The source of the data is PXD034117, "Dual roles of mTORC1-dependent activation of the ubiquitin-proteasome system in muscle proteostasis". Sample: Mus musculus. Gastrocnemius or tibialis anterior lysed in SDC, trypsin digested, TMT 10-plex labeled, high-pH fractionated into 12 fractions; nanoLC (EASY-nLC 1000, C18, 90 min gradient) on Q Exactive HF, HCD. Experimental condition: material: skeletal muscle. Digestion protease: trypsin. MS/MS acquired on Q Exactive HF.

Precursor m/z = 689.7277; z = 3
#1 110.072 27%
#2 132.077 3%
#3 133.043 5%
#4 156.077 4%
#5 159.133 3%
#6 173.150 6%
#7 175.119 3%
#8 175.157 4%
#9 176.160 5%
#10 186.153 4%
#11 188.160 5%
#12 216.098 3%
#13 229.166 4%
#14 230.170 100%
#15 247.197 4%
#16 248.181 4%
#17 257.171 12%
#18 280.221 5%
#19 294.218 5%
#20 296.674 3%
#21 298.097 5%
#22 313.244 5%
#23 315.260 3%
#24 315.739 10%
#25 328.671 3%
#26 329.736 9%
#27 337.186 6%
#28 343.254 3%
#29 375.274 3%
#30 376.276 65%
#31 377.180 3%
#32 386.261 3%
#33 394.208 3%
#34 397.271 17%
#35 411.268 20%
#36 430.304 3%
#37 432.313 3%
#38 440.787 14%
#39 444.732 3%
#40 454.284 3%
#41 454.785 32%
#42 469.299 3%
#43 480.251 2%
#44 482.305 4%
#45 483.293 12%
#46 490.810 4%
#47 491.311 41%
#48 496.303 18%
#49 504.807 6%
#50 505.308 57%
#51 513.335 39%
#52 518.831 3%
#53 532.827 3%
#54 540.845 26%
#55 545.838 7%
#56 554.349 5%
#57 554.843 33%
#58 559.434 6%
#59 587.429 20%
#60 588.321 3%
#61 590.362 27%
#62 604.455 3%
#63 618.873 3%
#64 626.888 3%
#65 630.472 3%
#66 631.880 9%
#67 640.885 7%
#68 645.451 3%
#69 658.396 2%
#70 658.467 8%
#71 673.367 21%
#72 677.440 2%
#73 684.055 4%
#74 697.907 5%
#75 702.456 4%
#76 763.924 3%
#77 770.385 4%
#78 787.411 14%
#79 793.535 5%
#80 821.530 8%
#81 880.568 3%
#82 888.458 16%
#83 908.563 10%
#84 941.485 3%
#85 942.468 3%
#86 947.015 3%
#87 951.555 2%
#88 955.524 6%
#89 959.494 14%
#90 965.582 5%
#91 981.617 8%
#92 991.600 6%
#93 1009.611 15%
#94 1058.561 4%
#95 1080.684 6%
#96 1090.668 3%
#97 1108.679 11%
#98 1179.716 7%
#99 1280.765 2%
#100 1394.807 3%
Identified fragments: y1 +K[TMT6plex] at 376.28; y2 +H at 513.34; y2^2 at 257.17; y3 +C[Carbamidomethyl] at 673.37; y3^2 at 337.19; y4 +N at 787.41; y4^2 at 394.21; y5 +T at 888.46; y5^2 at 444.73; y6 +A at 959.49; y6^2 at 480.25; y7 +V at 1058.56; b1 +[TMT6plex]-K[TMT6plex] at 587.43; b1^2 at 294.22; b2 +A at 658.47; b2^2 at 329.74; b3 +Y at 821.53; b3^2 at 411.27; b4 +S at 908.56; b4^2 at 454.79; b5 +T at 1009.61; b5^2 at 505.31; b6 +V at 1108.68; b6^2 at 554.84; b7 +A at 1179.72; b7^2 at 590.36; b8 +T at 1280.77; b8^2 at 640.89; b9 +N at 1394.81; b9^2 at 697.91; y3-17^2 at 328.67; y4-17 at 770.39; y6-18 at 941.49; y6-17 at 942.47; b5-18 at 991.60; b6-18 at 1090.67; b6-18^2 at 545.84; b8-18^2 at 631.88; a1 at 559.43; a2 at 630.47; a3 at 793.54; a4 at 880.57; a5 at 981.62; a6 at 1080.68; prec-17^3 at 684.06; int(TN) at 216.10; int(C[Carbamidomethyl]H) at 298.10; immonium H at 110.07; immonium C(cam) at 133.04; tag ion at 230.17
Sequences that fit:
1) [TMT6plex]-K[TMT6plex]AYSTVATNC[Carbamidomethyl]HK[TMT6plex] | 99%
Modified residues: a TMT 6/10/11-plex tag on the N-terminus, a TMT 6/10/11-plex tag on K1, carbamidomethylation on C10 and a TMT 6/10/11-plex tag on K12; Elemental formula: C82[13C]12H154N21[15N]3O25S; Monoisotopic mass: 2066.1551 Da; Error: +3.0 ppm; Matched intensity: 70%; Bond coverage: 11 of 11; Taxon: Mus musculus; Precursor neutral mass: 2066.161 Da